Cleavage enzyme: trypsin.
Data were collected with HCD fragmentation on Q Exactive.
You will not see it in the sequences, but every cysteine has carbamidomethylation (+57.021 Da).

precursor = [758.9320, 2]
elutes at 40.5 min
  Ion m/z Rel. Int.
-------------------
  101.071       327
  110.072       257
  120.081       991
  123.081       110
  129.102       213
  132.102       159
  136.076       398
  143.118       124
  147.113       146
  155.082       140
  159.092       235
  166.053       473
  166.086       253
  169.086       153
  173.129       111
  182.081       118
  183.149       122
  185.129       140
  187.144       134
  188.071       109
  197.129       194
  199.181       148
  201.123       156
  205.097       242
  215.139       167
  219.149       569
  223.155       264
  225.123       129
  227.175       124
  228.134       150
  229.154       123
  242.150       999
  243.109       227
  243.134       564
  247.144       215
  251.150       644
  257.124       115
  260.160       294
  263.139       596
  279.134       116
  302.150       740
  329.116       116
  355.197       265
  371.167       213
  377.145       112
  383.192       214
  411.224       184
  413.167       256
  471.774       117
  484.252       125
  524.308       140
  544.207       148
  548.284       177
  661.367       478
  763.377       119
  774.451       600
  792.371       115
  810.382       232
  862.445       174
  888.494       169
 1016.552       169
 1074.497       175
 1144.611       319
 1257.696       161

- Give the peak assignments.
  y1 132.10 | y2 260.16 | b2 251.15 | b5 548.28 | b6 661.37 | b7 774.45 | b8 888.49 | b9 1016.55 | b10 1144.61 | b11 1257.70 | y2-H2O 242.15 | y2-NH3 243.13 | a2 223.16 | internal-NQQ 371.17 | internal-LPAE 411.22 | internal-INQQ 484.25 | internal-PAELI 524.31 | Imm-Q 101.07 | Imm-H 110.07

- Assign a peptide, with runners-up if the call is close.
  HLPAELINQQLQL
Certainty: high